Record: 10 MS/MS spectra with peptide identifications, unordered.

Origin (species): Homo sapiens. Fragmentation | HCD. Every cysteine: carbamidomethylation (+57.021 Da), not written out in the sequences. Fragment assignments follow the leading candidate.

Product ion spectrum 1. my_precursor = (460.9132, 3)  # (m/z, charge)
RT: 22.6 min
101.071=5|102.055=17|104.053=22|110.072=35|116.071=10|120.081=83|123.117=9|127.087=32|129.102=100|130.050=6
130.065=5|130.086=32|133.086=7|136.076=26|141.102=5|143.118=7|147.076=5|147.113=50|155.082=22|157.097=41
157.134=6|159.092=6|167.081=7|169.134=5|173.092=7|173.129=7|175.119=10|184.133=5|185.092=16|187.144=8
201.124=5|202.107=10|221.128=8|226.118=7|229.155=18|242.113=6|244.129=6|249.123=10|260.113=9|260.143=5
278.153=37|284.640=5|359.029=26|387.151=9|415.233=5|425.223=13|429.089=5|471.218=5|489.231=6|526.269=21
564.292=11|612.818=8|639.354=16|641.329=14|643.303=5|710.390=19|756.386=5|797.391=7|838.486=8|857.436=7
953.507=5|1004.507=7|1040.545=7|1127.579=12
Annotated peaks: 129.102 is a2+, 120.081 is imm F, 147.113 is y1+, 157.097 is b2+, 278.153 is y2+, 127.087 is int. GP-CO, 130.086 is y1-NH3+, 155.082 is int. GP, 104.053 is imm M, 526.269 is y4+, 710.390 is y6+, 185.092 is int. PS, 639.354 is y5+, 641.329 is y12++, 425.223 is y3+, 1127.579 is y10+, 564.292 is y10++, 249.123 is int. TF, 387.151 is int. PSSD, 838.486 is y7+, 221.128 is int. TF-CO, 612.818 is y11++, 1040.545 is y9+, 167.081 is int. PS-H2O, 242.113 is int. GPS, 244.129 is int. DK, 260.143 is y2-H2O+, 953.507 is y8+
Best hit: VGPSSDKALTFMK (99%)

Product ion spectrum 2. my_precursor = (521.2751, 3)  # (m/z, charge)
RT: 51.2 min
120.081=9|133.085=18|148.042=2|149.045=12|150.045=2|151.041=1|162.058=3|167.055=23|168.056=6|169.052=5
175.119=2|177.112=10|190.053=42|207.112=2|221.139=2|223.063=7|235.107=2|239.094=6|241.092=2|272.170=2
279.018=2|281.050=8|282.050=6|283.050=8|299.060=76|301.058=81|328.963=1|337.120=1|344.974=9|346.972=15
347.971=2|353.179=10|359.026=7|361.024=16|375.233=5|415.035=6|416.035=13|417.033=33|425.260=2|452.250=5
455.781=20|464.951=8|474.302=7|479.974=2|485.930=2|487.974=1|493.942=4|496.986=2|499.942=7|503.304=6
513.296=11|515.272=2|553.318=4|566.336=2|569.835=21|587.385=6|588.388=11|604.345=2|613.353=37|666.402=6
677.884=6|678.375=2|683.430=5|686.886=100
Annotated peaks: 686.886 is y12++, 190.053 is b1+, 613.353 is y11++, 569.835 is y10++, 455.781 is y8++, 513.296 is y9++, 120.081 is imm F, 499.942 is precursor-CH4SO+++, 677.884 is y12-H2O++, 666.402 is y6-NH3+, 683.430 is y6+, 553.318 is y5-NH3+, 162.058 is a1+, 678.375 is y12-NH3++, 604.345 is y11-H2O++, 515.272 is precursor-H2O+++, 175.119 is y1+, 272.170 is y2+, 337.120 is b2+
Best hit: [Acetyl]-M[Oxidation]FSIDNILAARPR (99%)

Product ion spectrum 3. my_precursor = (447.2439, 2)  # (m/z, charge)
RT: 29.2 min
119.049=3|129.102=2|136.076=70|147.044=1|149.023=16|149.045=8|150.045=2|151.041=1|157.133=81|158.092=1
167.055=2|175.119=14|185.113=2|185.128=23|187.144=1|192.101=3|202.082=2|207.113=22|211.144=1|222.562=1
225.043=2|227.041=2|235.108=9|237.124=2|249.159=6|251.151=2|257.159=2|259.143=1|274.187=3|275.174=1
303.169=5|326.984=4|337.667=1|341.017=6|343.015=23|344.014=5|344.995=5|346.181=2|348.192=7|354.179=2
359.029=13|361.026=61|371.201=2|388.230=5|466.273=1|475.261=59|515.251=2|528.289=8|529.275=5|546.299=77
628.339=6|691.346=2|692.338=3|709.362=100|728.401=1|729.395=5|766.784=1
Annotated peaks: 709.362 is y6+, 157.133 is a2+, 546.299 is y5+, 136.076 is imm Y, 475.261 is y4+, 185.128 is b2+, 207.113 is int. YA-CO, 175.119 is y1+, 235.108 is int. YA, 528.289 is y5-H2O+, 348.192 is b3+, 529.275 is y5-NH3+, 388.230 is y3+, 274.187 is y2+, 692.338 is y6-NH3+, 691.346 is y6-H2O+, 202.082 is int. SN, 257.159 is y2-NH3+, 346.181 is y6-H2O++, 371.201 is y3-NH3+, 158.092 is y1-NH3+
Best hit: ALYASNVR (99%)

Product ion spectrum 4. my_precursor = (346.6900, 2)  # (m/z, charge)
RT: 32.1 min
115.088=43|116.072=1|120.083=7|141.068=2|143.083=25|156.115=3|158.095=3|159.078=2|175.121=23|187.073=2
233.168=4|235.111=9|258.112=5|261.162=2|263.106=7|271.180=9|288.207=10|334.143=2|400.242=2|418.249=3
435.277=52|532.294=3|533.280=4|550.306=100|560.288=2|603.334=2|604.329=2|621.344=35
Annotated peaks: 550.306 is y4+, 435.277 is y3+, 115.088 is a2+, 621.344 is y5+, 143.083 is b2+, 175.121 is y1+, 288.207 is y2+, 271.180 is y2-NH3+, 235.111 is int. DF-CO, 263.106 is int. DF, 120.083 is imm F, 258.112 is b3+, 533.280 is y4-NH3+, 233.168 is int. FI-CO, 532.294 is y4-H2O+, 158.095 is y1-NH3+, 418.249 is y3-NH3+, 187.073 is int. AD, 603.334 is y5-H2O+, 159.078 is int. AD-CO, 334.143 is int. ADF, 261.162 is int. FI
Best hit: AADFIR (99%)

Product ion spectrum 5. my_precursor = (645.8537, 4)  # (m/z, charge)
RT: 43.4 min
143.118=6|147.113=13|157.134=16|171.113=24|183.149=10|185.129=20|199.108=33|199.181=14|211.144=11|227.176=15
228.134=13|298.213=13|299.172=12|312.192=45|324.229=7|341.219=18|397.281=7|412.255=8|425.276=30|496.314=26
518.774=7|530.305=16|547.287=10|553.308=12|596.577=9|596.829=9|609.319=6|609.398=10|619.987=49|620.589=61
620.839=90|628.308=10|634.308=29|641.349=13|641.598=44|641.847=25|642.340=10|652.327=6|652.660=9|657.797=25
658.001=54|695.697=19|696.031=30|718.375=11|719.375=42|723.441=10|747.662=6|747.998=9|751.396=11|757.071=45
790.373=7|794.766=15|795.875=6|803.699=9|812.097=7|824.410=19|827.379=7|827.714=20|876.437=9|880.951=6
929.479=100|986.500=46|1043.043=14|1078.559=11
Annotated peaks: 929.479 is y17++, 620.839 is y23++++ iso1, 620.589 is y23++++, 658.001 is y18+++, 619.987 is y17+++, 986.500 is y18++, 312.192 is b3+, 757.071 is y21+++, 641.598 is precursor-NH3++++, 719.375 is y20+++, 199.108 is b2+, 425.276 is b4+, 696.031 is y19+++ iso1, 496.314 is b5+, 641.847 is precursor-NH3++++ iso1, 171.113 is a2+, 185.129 is int. LA, 695.697 is y19+++, 824.410 is y15++, 157.134 is int. LA-CO, 227.176 is int. IL, 794.766 is y22+++, 1043.043 is y19++, 199.181 is int. IL-CO, 298.213 is int. ILA, 641.349 is precursor-H2O++++, 228.134 is int. IN, 299.172 is int. AIN, 1078.559 is y20++, 211.144 is int. PI, 723.441 is b7+, 609.398 is b6+, 547.287 is y10++, 183.149 is int. PI-CO, 412.255 is int. LAIN, 397.281 is a4+, 324.229 is int. PIL, 880.951 is y16++
Best hit: TPILAINPIDRPGEPENLHIADKG (90%)

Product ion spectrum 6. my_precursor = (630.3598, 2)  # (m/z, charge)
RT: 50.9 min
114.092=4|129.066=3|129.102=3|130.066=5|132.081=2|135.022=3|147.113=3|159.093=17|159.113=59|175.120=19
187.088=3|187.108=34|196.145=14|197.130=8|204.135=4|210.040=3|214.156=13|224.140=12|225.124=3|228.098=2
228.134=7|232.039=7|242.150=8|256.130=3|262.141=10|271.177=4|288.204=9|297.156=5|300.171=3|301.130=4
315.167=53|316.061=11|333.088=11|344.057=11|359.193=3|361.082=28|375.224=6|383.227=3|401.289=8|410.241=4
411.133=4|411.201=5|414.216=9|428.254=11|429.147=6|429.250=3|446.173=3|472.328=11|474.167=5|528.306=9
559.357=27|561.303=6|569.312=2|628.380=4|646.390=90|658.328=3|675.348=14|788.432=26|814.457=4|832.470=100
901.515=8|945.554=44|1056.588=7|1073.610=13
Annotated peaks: 832.470 is y7+, 646.390 is y6+, 159.113 is a2+, 315.167 is b3+, 945.554 is y8+, 187.108 is b2+, 559.357 is y5+, 175.120 is y1+, 159.093 is imm W, 214.156 is int. QL-CO, 1073.610 is y9+, 472.328 is y4+, 428.254 is b4+, 288.204 is y2+, 528.306 is y9-H2O++, 242.150 is int. QL, 401.289 is y3+, 228.134 is int. VQ, 1056.588 is y9-NH3+, 297.156 is b3-H2O+, 814.457 is y7-H2O+, 410.241 is b4-H2O+, 271.177 is y2-NH3+, 628.380 is y6-H2O+, 359.193 is int. SSAL, 300.171 is int. LW
Best hit: SVQLWSSALLR (99%)

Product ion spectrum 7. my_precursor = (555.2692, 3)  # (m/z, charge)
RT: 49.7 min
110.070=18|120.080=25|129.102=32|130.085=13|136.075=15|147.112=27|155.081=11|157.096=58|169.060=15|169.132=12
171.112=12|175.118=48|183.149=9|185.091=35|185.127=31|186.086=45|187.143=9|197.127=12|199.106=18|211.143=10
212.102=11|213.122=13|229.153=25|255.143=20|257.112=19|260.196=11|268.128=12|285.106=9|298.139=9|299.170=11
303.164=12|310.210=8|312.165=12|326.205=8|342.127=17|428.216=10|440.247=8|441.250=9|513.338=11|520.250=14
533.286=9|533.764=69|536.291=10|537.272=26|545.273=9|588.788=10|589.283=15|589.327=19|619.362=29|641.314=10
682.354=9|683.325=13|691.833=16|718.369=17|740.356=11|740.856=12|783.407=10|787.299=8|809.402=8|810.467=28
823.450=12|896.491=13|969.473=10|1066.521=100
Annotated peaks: 1066.521 is y10+, 533.764 is y10++, 157.096 is a2+, 175.118 is y1+, 185.091 is b2+, 589.327 is y5+, 110.070 is imm H, 718.369 is y6+, 691.833 is y13++, 589.283 is y11-NH3++, 683.325 is y13-NH3++, 740.856 is y14++ iso1, 212.102 is int. PGG, 740.356 is y14++, 428.216 is y7++, 969.473 is y9+, 641.314 is y12++, 588.788 is y11-H2O++
Best hit: PSPTSQPGGHESLVDR (99%)

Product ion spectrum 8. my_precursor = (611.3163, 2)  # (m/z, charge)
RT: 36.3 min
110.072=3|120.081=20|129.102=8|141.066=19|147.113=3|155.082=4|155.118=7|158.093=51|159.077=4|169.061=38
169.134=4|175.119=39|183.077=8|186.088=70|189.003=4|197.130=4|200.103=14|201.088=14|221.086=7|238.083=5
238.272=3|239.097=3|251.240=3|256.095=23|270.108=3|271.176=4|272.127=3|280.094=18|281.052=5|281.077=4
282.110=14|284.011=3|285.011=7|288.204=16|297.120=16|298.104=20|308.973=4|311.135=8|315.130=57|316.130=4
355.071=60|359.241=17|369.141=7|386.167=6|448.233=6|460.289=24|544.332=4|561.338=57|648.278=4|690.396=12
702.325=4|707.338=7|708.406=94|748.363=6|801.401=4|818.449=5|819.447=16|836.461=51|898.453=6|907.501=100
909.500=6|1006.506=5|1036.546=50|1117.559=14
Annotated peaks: 907.501 is y8+, 708.406 is y6+, 186.088 is b2+, 315.130 is b3+, 561.338 is y5+, 158.093 is a2+, 836.461 is y7+, 1036.546 is y9+, 175.119 is y1+, 169.061 is b2-NH3+, 460.289 is y4+, 120.081 is imm F, 298.104 is b3-NH3+, 359.241 is y3+, 297.120 is b3-H2O+, 288.204 is y2+, 200.103 is int. AQ, 201.088 is int. AE, 690.396 is y6-H2O+, 183.077 is int. AE-H2O, 369.141 is b4-NH3+, 386.167 is b4+, 818.449 is y7-H2O+, 271.176 is y2-NH3+, 272.127 is int. AEA
Best hit: NAEAQFTTALR (99%)

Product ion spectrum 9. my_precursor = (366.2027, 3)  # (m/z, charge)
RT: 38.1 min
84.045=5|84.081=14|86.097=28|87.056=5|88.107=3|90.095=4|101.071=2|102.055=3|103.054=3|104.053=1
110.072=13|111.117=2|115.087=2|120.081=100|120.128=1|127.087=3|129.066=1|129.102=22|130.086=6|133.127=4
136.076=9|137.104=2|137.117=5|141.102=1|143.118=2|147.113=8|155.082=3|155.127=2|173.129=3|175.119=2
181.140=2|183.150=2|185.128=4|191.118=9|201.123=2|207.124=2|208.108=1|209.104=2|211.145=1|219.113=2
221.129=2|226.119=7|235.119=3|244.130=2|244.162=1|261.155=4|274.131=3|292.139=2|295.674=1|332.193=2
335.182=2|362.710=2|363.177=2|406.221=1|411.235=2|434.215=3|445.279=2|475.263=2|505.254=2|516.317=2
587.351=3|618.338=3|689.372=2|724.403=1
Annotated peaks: 120.081 is imm F, 86.097 is imm L/I, 129.102 is y1-H2O+, 84.081 is imm K-NH3, 110.072 is imm H, 191.118 is a2+, 147.113 is y1+, 226.119 is int. AGP, 130.086 is y1-NH3+, 87.056 is imm N, 261.155 is y2+, 185.128 is int. AL, 155.082 is int. GP, 587.351 is y6+, 127.087 is int. GP-CO, 235.119 is int. PH, 219.113 is b2+, 292.139 is int. GPH, 332.193 is y3+, 411.235 is y8++, 516.317 is y5+, 363.177 is int. AGPH, 244.130 is y2-NH3+, 101.071 is int. AG-CO, 209.104 is int. HA, 475.263 is y10++, 445.279 is y4+, 207.124 is int. PH-CO, 362.710 is y7++, 129.066 is int. AG, 724.403 is y7+
Best hit: FAGPHAALANK (99%)

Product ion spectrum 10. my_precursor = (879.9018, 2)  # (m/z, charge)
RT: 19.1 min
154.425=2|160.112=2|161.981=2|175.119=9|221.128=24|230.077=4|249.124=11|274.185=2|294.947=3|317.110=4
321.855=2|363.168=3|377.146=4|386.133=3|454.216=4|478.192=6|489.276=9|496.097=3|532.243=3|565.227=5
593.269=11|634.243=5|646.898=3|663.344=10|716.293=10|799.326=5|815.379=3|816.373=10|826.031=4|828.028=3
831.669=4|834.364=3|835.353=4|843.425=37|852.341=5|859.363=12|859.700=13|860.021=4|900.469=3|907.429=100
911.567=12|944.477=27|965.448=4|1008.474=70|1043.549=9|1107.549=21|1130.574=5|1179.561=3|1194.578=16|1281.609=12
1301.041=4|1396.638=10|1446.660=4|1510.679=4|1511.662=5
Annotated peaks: 907.429 is y8+, 1008.474 is y9+, 944.477 is y9-CH4SO+, 221.128 is a2+, 1107.549 is y10+, 1194.578 is y11+, 1281.609 is y12+, 249.124 is b2+, 1396.638 is y13+, 663.344 is y6+, 175.119 is y1+, 1043.549 is y10-CH4SO+, 489.276 is y4+, 478.192 is b4+, 565.227 is b5+, 1130.574 is y11-CH4SO+, 634.243 is b6-H2O+, 454.216 is y8++, 1510.679 is y14+, 317.110 is int. NDS, 835.353 is b8-NH3+, 230.077 is int. ND, 377.146 is int. FND, 363.168 is b3+, 834.364 is b8-H2O+, 274.185 is y2+
Best hit: TFNDSSVTPM[Oxidation]SSSQVR (99%)